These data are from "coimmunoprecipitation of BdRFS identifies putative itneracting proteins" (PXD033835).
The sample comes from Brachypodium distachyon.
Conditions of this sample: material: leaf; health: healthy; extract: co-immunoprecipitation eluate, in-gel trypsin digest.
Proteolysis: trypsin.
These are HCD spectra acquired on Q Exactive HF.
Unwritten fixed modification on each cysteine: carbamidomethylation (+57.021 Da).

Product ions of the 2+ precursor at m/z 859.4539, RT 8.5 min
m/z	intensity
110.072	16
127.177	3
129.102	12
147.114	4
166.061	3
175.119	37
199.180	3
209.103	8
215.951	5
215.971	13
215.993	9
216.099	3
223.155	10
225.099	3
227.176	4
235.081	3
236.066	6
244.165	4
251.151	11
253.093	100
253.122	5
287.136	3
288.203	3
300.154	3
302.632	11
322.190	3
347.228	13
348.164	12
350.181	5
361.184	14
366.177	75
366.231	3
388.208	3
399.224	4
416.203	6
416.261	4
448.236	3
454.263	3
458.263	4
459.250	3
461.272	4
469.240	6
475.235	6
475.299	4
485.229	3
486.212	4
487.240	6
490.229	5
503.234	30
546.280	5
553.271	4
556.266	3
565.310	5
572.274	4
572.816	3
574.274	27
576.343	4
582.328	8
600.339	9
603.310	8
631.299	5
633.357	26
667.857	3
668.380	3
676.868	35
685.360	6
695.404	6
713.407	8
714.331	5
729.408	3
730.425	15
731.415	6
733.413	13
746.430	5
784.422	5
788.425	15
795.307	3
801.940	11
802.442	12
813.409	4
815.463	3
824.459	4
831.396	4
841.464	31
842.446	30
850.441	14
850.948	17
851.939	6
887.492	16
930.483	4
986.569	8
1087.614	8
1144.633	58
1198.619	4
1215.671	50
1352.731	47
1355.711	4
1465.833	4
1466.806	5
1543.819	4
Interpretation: DHIHAGTVVGKLEGER (high, 99%)
Modified residues: none | Elemental formula: C73H120N24O24 | Theoretical neutral mass: 1716.8907 Da | Precursor mass error: +1.5 ppm | Bonds covered: 14 of 15 | Specificity: one end was not made by the enzyme
Matched peaks: Imm-H 110.07 | y1 175.12 | internal-HA 209.10 | internal-HI-CO 223.16 | a2 225.10 | b2-H2O 235.08 | internal-HI 251.15 | b2 253.09 | y2-NH3 287.14 | internal-LEG 300.15 | internal-IHA 322.19 | b3-H2O 348.16 | y3 361.18 | b3 366.18 | internal-HIH 388.21 | b8²⁺ 416.20 | internal-HIHA 459.25 | b4-H2O 485.23 | y4 490.23 | b4 503.23 | a5 546.28 | b5-H2O 556.27 | y11²⁺ 572.82 | b5 574.27 | y5 603.31 | b6 631.30 | y13-H2O²⁺ 667.86 | y13²⁺ 676.87 | b7-H2O 714.33 | y6 731.42 | y14²⁺ 733.41 | y7 788.43 | y15²⁺ 801.94 | y15²⁺ isotope 802.44 | b8-H2O 813.41 | precursor-H2O²⁺ 850.44 | precursor-NH3²⁺ 850.95 | y8 887.49 | b9 930.48 | y9 986.57 | y10 1087.61 | y11 1144.63 | y12 1215.67 | y13 1352.73 | y14 1465.83